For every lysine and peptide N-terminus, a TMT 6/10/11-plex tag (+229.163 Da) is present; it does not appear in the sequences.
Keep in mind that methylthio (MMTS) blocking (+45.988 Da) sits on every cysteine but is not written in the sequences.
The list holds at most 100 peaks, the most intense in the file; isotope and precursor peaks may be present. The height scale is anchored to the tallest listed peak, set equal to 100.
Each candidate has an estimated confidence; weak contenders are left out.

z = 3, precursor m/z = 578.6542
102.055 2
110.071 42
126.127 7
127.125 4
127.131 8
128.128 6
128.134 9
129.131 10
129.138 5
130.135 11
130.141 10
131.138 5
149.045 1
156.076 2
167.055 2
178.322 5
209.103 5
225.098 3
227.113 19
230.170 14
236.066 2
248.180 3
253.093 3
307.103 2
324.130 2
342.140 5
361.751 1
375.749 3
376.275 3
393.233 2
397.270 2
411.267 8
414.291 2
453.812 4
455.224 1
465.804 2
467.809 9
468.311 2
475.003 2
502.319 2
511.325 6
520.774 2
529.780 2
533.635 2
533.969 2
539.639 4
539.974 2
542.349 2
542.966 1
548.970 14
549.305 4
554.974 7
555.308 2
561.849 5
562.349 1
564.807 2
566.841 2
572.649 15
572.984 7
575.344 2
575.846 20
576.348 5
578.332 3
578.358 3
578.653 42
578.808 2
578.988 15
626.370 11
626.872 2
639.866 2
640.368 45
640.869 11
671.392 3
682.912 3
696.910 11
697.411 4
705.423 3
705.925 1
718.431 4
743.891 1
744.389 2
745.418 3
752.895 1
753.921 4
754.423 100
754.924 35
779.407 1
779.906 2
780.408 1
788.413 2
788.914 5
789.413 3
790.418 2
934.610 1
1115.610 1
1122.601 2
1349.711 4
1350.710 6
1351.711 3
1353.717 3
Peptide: YKAISEELDHA, probability 99%
Mods: only the fixed ones
Elemental formula: C72[13C]8H126N16[15N]2O24
Calculated mass: 1732.9401 Da
Matched intensity: 76%
Backbone bonds with an ion: 9 of 10
Precursor neutral mass: 1732.941 Da
Peaks accounted for: 102.055 E immonium, 110.071 H immonium, 126.127 tag reporter, 127.125 tag reporter, 127.131 tag reporter, 128.128 tag reporter, 128.134 tag reporter, 129.131 tag reporter, 129.138 tag reporter, 130.135 tag reporter, 130.141 tag reporter, 131.138 tag reporter, 209.103 y2-18, 225.098 int. DH-28, 227.113 y2, 230.170 intact tag, 253.093 int. DH, 324.130 y3-18, 342.140 y3, 375.749 b2^2+, 393.233 b1, 411.267 b3^2+, 455.224 y4, 467.809 b4^2+, 468.311 b4^2+ M+1, 502.319 b5-18^2+, 511.325 b5^2+, 566.841 b6-18^2+, 572.649 precursor-18^3+, 572.984 precursor-18^3+ M+1, 575.846 b6^2+, 576.348 b6^2+ M+1, 578.653 precursor^3+, 578.988 precursor^3+ M+1, 640.368 b7^2+, 640.869 b7^2+ M+1, 696.910 b8^2+, 697.411 b8^2+ M+1, 745.418 b9-18^2+, 754.423 b9^2+, 754.924 b9^2+ M+1, 934.610 b4

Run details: This sample is of Mus musculus origin. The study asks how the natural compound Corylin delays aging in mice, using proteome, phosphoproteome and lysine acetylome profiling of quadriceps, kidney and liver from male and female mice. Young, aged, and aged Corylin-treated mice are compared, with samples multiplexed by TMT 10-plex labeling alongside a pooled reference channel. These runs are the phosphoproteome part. Sample details: strain: C57BL/6J; material: quadriceps muscle; extract: TiO2 phosphopeptide enrichment (acetyl-lysine flow-through); sex: female; mixed groups: young, aged, aged + Corylin, pooled reference. The digesting enzyme was trypsin. For these measurements the instrument was Orbitrap Fusion Lumos.